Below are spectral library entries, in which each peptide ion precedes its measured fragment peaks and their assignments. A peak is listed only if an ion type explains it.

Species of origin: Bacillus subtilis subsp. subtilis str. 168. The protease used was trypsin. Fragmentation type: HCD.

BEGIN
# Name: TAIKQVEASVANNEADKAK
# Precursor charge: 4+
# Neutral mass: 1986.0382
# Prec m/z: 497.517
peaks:
101.071: 19 (immonium Q)
102.055: 28 (immonium E)
129.102: 100 (y1-H2O)
130.086: 11 (y1-NH3)
145.097: 33 (a2)
147.112: 18 (y1)
155.081: 11 (b2-H2O)
173.092: 17 (b2)
201.123: 19 (y2-NH3)
218.150: 8 (y2)
346.244: 7 (y3)
461.271: 8 (y4)
530.272: 8 (y10²⁺)
532.308: 10 (y5)
542.329: 8 (b5)
775.393: 5 (y7)
889.430: 8 (y8)
960.469: 11 (y9)
END
Reliability: 99%

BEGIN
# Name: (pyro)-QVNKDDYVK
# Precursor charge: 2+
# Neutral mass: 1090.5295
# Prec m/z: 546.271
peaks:
101.071: 7 (immonium Q)
129.102: 100 (y1-H2O)
130.086: 41 (y1-NH3)
136.075: 37 (immonium Y)
147.112: 46 (y1)
183.112: 20 (a2)
228.170: 5 (y2-H2O)
229.154: 5 (y2-NH3)
246.180: 9 (y2)
325.149: 4 (b3)
409.245: 8 (y3)
550.257: 4 (b5-H2O)
568.267: 13 (b5)
639.289: 10 (y5)
666.271: 4 (b6-NH3)
683.295: 23 (b6)
767.385: 4 (y6)
818.359: 8 (a7)
846.366: 11 (b7)
END
Reliability: 99%

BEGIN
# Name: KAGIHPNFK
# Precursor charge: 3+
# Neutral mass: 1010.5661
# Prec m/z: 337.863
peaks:
110.071: 83 (immonium H)
120.080: 32 (b3-H2O²⁺)
129.102: 100 (y1-H2O)
130.086: 18 (y1-NH3)
147.112: 14 (y1)
183.112: 5 (b2-NH3)
200.139: 5 (b2)
240.133: 14 (b3-NH3)
253.142: 6 (y4²⁺)
294.180: 14 (y2)
353.220: 7 (b4-NH3)
359.170: 7 (internal-PNF)
379.208: 6 (internal-AGIH)
408.218: 7 (y3)
505.275: 22 (y4)
END
Reliability: 98%

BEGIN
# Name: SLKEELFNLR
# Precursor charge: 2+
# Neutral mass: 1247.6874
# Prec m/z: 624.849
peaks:
102.055: 13 (immonium E)
120.080: 34 (immonium F)
158.092: 4 (y1-NH3)
173.127: 84 (a2)
175.118: 13 (y1)
183.112: 5 (b2-H2O)
200.138: 6 (internal-NL-CO)
201.122: 15 (b2)
228.133: 4 (internal-NL)
230.148: 5 (internal-KE-CO)
240.133: 8 (internal-KE-H2O)
242.186: 5 (internal-LK)
258.143: 4 (internal-KE)
259.090: 5 (internal-EE)
288.201: 4 (y2)
385.216: 5 (y3-NH3)
402.243: 7 (y3)
440.251: 5 (b4-H2O)
458.259: 10 (b4)
516.276: 6 (y8-NH3²⁺)
524.790: 22 (y8²⁺)
549.311: 20 (y4)
662.394: 29 (y5)
773.428: 6 (y6-H2O)
791.437: 51 (y6)
902.469: 11 (y7-H2O)
920.478: 100 (y7)
1048.574: 34 (y8)
END
Reliability: 99%